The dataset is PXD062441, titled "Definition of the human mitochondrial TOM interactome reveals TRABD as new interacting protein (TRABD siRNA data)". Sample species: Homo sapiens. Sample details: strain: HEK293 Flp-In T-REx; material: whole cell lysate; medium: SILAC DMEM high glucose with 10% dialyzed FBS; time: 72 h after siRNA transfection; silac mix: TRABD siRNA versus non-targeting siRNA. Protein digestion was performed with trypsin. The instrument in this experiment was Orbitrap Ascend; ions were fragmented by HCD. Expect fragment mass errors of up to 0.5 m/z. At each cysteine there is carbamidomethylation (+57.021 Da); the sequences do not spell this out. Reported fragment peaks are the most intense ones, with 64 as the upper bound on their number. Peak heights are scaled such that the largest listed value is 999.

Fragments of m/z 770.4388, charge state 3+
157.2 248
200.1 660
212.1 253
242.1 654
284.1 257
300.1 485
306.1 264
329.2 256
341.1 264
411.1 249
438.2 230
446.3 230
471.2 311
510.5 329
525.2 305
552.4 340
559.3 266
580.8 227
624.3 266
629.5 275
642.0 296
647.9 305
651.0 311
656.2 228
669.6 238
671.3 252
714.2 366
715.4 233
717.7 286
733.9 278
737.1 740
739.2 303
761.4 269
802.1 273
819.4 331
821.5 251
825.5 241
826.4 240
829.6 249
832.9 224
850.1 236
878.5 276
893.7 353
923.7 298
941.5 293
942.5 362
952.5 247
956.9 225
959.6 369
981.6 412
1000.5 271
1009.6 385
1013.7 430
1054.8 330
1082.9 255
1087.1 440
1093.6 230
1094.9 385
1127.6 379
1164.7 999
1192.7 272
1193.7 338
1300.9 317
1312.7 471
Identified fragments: nothing assigned
Best match: no confident match